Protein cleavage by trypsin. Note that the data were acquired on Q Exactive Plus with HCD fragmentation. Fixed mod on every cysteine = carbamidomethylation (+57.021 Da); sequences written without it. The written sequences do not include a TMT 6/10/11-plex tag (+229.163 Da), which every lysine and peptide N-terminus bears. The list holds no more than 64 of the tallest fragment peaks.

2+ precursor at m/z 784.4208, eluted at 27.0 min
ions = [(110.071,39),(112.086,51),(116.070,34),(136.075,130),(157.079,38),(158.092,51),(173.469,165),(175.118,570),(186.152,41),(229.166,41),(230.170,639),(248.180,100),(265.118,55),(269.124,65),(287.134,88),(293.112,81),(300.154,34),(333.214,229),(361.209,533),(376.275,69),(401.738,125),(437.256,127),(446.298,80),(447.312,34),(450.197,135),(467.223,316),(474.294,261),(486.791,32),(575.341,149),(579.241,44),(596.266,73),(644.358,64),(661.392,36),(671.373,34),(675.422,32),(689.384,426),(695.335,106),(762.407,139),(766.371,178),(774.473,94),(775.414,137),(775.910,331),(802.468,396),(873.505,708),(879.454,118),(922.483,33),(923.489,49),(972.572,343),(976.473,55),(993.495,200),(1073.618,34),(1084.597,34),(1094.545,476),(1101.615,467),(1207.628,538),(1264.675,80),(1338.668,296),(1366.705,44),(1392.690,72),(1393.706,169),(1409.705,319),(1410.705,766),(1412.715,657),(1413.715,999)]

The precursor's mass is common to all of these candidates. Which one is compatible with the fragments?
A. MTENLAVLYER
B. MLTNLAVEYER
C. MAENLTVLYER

Which one? B, MLTNLAVEYER. Compare the matched b and y ions: 7 for A, 18 for B and 7 for C.

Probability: 99%
Fragment ions:
175.118: y1
467.223: y3
596.266: y4
695.335: y5
766.371: y6
879.454: y7
993.495: y8
1094.545: y9
1207.628: y10
361.209: b1
474.294: b2
575.341: b3
689.384: b4
802.468: b5
873.505: b6
972.572: b7
1101.615: b8
1264.675: b9
158.092: y1-17
287.134: y2-17
450.197: y3-17
579.241: y4-17
976.473: y8-17
671.373: b4-18
1084.597: b8-17
333.214: a1
446.298: a2
661.392: a4
774.473: a5
1073.618: a8
775.414: prec-18^2+
775.910: prec-17^2+
265.118: int EY-28
293.112: int EY
300.154: int AVE
112.086: imm(R-17)
136.075: imm(Y)
230.170: whole tag